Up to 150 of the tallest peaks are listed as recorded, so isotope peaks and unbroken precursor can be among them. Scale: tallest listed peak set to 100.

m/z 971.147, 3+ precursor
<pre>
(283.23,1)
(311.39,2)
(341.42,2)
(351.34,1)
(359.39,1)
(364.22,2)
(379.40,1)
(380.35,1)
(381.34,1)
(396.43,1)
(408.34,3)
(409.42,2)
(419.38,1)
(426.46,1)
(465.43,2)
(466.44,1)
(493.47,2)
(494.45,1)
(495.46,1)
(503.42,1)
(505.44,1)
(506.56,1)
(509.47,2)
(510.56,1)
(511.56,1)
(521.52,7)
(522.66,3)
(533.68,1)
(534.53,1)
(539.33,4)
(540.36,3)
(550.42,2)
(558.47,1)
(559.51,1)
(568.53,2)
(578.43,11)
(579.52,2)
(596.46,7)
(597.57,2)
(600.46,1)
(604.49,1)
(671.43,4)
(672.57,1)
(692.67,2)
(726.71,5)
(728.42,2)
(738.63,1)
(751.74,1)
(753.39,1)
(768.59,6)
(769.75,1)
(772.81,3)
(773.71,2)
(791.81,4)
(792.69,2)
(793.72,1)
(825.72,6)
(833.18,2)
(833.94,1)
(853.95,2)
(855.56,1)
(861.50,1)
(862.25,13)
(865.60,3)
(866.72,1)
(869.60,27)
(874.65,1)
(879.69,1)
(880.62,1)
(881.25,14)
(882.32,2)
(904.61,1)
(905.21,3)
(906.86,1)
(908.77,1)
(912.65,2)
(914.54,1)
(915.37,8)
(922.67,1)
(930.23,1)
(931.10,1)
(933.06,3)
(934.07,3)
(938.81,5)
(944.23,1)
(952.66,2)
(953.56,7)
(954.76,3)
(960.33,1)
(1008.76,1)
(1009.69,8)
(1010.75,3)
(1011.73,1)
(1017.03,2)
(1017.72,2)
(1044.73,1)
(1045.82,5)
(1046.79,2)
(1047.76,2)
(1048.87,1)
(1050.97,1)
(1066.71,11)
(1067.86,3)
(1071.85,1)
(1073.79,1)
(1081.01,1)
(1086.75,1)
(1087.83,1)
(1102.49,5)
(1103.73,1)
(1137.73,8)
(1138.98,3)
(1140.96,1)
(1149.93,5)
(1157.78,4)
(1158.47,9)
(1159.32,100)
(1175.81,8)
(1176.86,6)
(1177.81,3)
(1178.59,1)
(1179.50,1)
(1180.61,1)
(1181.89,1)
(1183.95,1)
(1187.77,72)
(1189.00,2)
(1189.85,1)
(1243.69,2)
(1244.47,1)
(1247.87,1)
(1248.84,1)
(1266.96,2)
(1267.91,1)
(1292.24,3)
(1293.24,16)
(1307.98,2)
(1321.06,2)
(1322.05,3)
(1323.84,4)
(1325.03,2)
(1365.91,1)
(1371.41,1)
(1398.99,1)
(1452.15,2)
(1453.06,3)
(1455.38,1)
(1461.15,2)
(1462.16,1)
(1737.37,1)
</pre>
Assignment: GLTGPIGP(+15.99)P(+15.99)GPAGAP(+15.99)GDKGEAGPSGPP(+15.99)GPTGAR [more likely than not, 70%]
Peaks accounted for:
881.25	y30 3+
862.25	y29 3+
578.43	b7-H2O
1066.71	y12
1158.47	y26 2+
1009.69	y11
1175.81	b14
1137.73	y13
521.52	b6-H2O
596.46	b7
825.72	y9
1176.86	b14 isotope
768.59	y8
726.71	y16 2+
1045.82	y24 2+
539.33	b6
1323.84	y15
671.43	y7
1157.78	b14-H2O
1292.24	y29 2+
408.34	b5-H2O
1067.86	y12 isotope
1010.75	y11 isotope
933.06	y21 2+
912.65	y10
1047.76	b12
568.53	a7
597.57	b7 isotope
579.52	b7-H2O isotope
1325.03	y15 isotope
769.75	y8 isotope
672.57	y7 isotope
1048.87	b12 isotope

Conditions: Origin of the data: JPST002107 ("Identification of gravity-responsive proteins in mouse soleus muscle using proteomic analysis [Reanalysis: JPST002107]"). Species: Mus musculus. Soleus muscle proteins, apparently split into soluble and insoluble fractions, tryptic digestion, LC-MS/MS data-dependent acquisition on LTQ Orbitrap Elite; Mascot search against UniProt, 1% FDR; label-free quantification in Progenesis. The digestion used trypsin. Instrument: LTQ Orbitrap Elite, CID. Expect fragment mass errors of up to 0.5 m/z.